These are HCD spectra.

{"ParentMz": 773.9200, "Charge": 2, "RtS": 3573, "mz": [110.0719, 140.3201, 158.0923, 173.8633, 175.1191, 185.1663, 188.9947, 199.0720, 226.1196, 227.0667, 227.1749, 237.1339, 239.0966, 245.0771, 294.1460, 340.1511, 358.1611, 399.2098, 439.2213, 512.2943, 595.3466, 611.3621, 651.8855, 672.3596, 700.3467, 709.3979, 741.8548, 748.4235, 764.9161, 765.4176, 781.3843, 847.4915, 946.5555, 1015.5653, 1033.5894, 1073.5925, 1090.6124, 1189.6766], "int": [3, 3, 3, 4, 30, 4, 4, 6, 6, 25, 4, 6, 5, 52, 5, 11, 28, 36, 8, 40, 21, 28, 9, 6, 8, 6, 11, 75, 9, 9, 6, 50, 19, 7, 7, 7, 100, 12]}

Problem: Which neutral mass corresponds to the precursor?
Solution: Taking the proton mass 1.00728 off the m/z and then multiplying by 2 gives 1545.825 Da.

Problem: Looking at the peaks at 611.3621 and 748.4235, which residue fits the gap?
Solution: The residue mass of histidine (H) is 137.0589, which matches the gap of 137.0614.

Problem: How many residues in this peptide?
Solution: Number of residues: 14.

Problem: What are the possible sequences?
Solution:
1) EDLVGSVVHVLSHR, confident

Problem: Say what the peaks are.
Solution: H immonium (110.0719), y1-NH3 (158.0923), y1 (175.1191), b2-H2O (227.0667), VH internal (237.1339), b2 (245.0771), b3-H2O (340.1511), b3 (358.1611), y3 (399.2098), b4-H2O (439.2213), y4 (512.2943), y11^2 (595.3466), y5 (611.3621), y12^2 (651.8855), a7 (672.3596), b7 (700.3467), y13^2 (709.3979), y6 (748.4235), p-H2O^2 (764.9161), p-H2O^2 M+1 (765.4176), y7 (847.4915), y8 (946.5555), y9 (1033.5894), y10-NH3 (1073.5925), y10 (1090.6124), y11 (1189.6766)